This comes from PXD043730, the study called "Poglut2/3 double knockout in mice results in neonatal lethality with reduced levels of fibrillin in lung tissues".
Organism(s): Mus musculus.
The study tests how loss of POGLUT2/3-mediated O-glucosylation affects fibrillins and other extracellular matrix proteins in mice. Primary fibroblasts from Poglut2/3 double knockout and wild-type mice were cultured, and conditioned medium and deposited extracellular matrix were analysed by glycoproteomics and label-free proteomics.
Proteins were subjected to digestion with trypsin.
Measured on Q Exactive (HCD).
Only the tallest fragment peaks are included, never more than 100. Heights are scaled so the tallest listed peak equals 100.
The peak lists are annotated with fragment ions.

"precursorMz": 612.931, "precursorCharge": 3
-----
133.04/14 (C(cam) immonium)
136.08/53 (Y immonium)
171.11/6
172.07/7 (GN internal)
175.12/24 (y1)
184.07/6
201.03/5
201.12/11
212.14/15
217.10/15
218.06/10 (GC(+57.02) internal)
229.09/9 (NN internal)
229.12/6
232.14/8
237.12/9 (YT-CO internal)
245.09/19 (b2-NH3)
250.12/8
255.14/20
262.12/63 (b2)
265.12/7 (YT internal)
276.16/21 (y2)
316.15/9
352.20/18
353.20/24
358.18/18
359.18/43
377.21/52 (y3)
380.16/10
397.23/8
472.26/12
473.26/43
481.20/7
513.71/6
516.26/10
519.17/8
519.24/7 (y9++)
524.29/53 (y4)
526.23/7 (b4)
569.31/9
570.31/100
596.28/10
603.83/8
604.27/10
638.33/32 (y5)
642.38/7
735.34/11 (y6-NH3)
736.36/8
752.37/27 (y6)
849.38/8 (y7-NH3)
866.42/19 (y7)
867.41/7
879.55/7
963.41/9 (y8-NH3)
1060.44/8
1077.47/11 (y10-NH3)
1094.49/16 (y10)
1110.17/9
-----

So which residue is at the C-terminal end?
That is arginine (R).

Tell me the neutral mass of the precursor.
Computed: 1835.771 Da. Method: (m/z − 1.00728) × 3.

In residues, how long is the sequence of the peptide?
The peptide is 16 residues long.

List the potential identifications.
1. FNYTGC(+57.02)GGNNNNFTTR: very high